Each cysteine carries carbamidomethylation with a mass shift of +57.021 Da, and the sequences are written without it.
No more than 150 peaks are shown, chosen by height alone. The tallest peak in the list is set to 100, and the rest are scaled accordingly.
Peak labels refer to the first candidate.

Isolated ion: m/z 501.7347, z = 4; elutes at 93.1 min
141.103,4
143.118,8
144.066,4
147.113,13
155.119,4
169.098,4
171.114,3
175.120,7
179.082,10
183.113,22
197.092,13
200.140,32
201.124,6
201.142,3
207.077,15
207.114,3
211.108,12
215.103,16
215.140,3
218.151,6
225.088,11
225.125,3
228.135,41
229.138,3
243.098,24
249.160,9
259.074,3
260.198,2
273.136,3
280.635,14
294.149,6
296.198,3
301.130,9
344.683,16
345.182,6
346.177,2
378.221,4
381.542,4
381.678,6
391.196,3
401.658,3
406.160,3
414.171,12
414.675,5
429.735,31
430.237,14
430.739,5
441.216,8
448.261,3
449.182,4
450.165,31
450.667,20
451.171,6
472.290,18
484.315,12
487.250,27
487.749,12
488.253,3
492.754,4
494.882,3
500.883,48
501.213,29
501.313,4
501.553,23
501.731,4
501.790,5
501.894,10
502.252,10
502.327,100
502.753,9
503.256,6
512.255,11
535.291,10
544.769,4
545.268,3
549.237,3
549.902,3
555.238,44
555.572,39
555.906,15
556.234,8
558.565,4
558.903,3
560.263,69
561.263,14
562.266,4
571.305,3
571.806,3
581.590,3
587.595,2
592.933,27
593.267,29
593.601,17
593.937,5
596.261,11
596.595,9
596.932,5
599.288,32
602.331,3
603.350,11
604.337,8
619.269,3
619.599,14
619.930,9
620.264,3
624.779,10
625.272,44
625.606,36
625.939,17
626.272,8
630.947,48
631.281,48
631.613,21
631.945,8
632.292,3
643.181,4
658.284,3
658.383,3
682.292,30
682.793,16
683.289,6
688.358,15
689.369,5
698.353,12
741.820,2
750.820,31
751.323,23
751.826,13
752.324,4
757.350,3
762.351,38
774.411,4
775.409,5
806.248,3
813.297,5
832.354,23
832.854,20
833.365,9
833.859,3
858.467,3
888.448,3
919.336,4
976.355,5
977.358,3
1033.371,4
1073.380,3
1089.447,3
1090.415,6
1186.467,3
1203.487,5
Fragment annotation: 143.118 (int(GL-CO)), 171.114 (int(GL)), 175.120 (y1), 200.140 (a2), 201.142 (a2 iso1), 211.108 (b2-NH3), 228.135 (b2), 229.138 (b2 iso1), 273.136 (int(YH-CO)), 280.635 (y4^2), 301.130 (int(YH)), 344.683 (y5^2), 345.182 (y5^2 iso1), 391.196 (int(NIY)), 429.735 (y7^2), 430.237 (y7^2 iso1), 430.739 (y7^2 iso2), 487.250 (y8^2), 487.749 (y8^2 iso1), 488.253 (y8^2 iso2), 501.731 (prec^4), 555.238 (y13^3), 555.572 (y13^3 iso1), 555.906 (y13^3 iso2), 560.263 (y4), 561.263 (y4 iso1), 562.266 (y4 iso2), 592.933 (y14^3), 593.267 (y14^3 iso1), 593.601 (y14^3 iso2), 593.937 (y14^3 iso3), 624.779 (y10^2), 630.947 (y15^3), 631.281 (y15^3 iso1), 631.613 (y15^3 iso2), 631.945 (y15^3 iso3), 682.292 (y11^2), 682.793 (y11^2 iso1), 683.289 (y11^2 iso2), 688.358 (y5), 741.820 (y12-H2O^2), 750.820 (y12^2), 751.323 (y12^2 iso1), 751.826 (y12^2 iso2), 752.324 (y12^2 iso3), 762.351 (b13-H2O^2), 832.354 (y13^2), 832.854 (y13^2 iso1), 858.467 (y7), 1203.487 (b10)
Hits: {"LNIYHDCDDGLKPCQR": "50%", "INIYHDCDDGIKPCQR": "50%"}
I/L variants: identical fragment masses.
Precursor neutral mass: 2002.910 Da

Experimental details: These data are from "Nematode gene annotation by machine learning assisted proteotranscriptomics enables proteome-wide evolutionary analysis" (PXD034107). The sample derives from Caenorhabditis elegans. Recorded for this sample: fraction: gel slice 7. The proteins were cleaved with trypsin. MS/MS on Q Exactive, fragmentation by HCD.